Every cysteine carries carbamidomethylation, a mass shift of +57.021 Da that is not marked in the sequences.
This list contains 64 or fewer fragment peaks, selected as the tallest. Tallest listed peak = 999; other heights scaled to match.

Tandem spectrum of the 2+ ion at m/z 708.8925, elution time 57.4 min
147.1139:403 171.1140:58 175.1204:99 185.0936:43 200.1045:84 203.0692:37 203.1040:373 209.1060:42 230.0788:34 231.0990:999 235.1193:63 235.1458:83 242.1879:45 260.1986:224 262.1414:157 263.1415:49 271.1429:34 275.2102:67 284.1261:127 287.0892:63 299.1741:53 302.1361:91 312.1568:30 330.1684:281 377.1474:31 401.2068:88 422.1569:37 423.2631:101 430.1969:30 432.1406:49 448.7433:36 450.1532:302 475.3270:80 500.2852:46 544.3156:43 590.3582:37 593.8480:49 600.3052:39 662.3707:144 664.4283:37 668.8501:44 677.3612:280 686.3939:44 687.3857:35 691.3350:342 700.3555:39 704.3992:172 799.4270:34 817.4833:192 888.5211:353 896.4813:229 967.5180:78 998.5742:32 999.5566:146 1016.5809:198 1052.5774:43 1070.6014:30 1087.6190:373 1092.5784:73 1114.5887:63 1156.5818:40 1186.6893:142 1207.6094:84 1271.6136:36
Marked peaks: y1 +K at 147.1139, y2 +K at 275.2102, y4 +SL at 475.3270, y5 +D at 590.3582, y6 +N at 704.3992, y7 +I at 817.4833, y8 +A at 888.5211, y9 +Q at 1016.5809, y10 +A at 1087.6190, y10^2 at 544.3156, y11 +V at 1186.6893, y11^2 at 593.8480, b2 +TE at 231.0990, b3 +V at 330.1684, b4 +A at 401.2068, b6 +QA at 600.3052, y6-H2O at 686.3939, y9-H2O at 998.5742, y9-NH3 at 999.5566, y9-NH3^2 at 500.2852, y10-NH3 at 1070.6014, b3-H2O at 312.1568, a2 at 203.1040, internal VA at 171.1140, internal AQ at 200.1045, internal ND at 230.0788, internal LK at 242.1879, internal AQA at 271.1429, internal VAQ at 299.1741, internal INDS at 430.1969
Ranked matches:
1. TEVAQAINDSLKK (almost certain)
Mods: none; Chemical formula: C60H105N17O22; Calculated mass: 1415.7620 Da; Precursor mass error: +6.0 ppm; Share of listed intensity explained: 58%; Cleavages seen: 10 of 12; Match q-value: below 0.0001; Protein match: 3DE-3beta-reductase (101735876, A0A1B2G267); Measured neutral mass: 1415.770 Da; Order not fixed by the main ion series: T1-E2, S10-L11
Likely co-fragmented peptide: DSVFAPHPKFDR, 2+, precursor 708.36. Ions: y1 at 175.1204, b2 at 203.0692, b3 at 302.1361, y5 at 662.3707, y6 at 799.4270, y7 at 896.4813, y8 at 967.5180, y9 at 1114.5887

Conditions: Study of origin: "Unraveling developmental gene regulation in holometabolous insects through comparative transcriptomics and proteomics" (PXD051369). The origin of the sample is Bombyx mori. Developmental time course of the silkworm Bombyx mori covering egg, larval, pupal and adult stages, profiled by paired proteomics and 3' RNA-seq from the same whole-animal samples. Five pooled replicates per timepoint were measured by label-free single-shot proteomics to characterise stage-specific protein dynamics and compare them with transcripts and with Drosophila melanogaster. The sample: material: whole animal; time: egg, freshly laid (white); stage: egg. Protein cleavage by trypsin. The instrument in this experiment was Orbitrap Exploris 480; ions were fragmented by HCD.